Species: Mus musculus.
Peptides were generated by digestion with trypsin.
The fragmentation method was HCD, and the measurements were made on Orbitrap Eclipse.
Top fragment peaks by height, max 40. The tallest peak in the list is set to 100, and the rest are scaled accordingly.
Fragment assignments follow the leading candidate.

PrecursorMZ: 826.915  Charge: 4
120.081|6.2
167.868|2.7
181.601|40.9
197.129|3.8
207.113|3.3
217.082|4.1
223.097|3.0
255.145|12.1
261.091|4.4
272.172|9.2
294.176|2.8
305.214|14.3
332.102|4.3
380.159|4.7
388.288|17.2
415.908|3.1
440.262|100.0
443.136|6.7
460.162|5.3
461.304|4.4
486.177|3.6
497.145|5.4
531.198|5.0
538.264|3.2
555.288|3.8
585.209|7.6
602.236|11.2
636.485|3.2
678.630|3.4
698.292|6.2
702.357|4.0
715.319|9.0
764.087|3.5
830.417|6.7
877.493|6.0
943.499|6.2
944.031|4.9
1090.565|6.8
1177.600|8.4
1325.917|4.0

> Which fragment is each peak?
- 120.08: F immonium
- 217.08: int DT
- 255.15: y2-NH3
- 261.09: int ME
- 272.17: y2
- 305.21: intact tag
- 332.10: b3
- 440.26: y4
- 443.14: b4-NH3
- 460.16: b4
- 531.20: b5
- 538.26: y5-NH3
- 555.29: y5
- 585.21: b6-NH3
- 602.24: b6
- 698.29: b7-NH3
- 702.36: y6
- 715.32: b7
- 830.42: y7
- 943.50: y8
- 1090.57: y9
- 1177.60: y10

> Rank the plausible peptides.
C(+57.02)GNQAAIMELDDTLK(+304.21)YSFLQFDPAPR
Estimated confidence: 99%